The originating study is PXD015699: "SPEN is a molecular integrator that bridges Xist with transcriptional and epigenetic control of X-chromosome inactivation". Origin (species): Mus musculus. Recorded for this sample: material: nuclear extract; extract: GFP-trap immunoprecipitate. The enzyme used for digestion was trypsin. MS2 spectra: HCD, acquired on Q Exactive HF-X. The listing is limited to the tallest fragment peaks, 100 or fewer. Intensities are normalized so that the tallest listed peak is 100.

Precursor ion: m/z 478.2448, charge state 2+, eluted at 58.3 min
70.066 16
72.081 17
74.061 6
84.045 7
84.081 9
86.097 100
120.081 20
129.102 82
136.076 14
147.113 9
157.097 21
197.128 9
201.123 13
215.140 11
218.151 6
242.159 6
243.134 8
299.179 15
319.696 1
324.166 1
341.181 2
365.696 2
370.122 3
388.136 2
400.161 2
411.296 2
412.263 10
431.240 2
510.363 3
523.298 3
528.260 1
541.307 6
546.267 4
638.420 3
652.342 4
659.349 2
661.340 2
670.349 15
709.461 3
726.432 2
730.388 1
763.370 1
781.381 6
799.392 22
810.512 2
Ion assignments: 147.113 -> y_1 +K | 218.151 -> y_2 +A | 412.263 -> y_4 +PP | 541.307 -> y_5 +E | 670.349 -> y_6 +E | 799.392 -> y_7 +E | 129.102 -> y_1-H2O | 201.123 -> y_2-NH3 | 523.298 -> y_5-H2O | 652.342 -> y_6-H2O | 781.381 -> y_7-H2O | 70.066 -> immonium P | 84.045 -> immonium E-H2O | 84.081 -> immonium K-NH3
Peptide matches:
1. REEEPPAK (confidence 99%)
Formula: C40H66N12O15
Mass error: -2.1 ppm
Bonds covered: 6 of 7
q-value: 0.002
Protein: Titin (Ttn, A2ASS6)
Order not shown by the fragments: none